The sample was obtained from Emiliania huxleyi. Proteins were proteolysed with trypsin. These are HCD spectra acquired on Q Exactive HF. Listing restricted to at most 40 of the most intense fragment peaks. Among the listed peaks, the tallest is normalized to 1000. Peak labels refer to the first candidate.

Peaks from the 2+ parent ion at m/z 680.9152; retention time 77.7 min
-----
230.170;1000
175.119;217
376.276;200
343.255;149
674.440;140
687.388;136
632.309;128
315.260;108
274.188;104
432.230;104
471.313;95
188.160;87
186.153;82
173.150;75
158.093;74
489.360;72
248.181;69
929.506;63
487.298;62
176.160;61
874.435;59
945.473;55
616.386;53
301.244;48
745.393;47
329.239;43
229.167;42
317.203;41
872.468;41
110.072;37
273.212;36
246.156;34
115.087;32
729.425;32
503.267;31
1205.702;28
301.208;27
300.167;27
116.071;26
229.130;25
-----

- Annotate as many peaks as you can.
  376.28 [y1], 489.36 [y2], 674.44 [y4], 343.26 [b1], 471.31 [b2], 687.39 [b4], 872.47 [b6], 315.26 [a1], 230.17 [tag ion]

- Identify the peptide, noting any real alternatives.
  [TMT6plex]-LQTDGQLK[TMT6plex] (99%)

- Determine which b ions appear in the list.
  b1, b2, b4 and b6.

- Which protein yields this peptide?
  Mitochondrial carrier protein (EMIHUDRAFT_455448, R1DIZ9), residues 135 to 142.

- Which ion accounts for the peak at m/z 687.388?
  The peak at m/z 687.388 is assigned to b4, which represents the first 4 residues (LQTD), charge 1+.

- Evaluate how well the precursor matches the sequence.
  Using the theoretical m/z of 680.9137, one obtains an error of +2.3 ppm.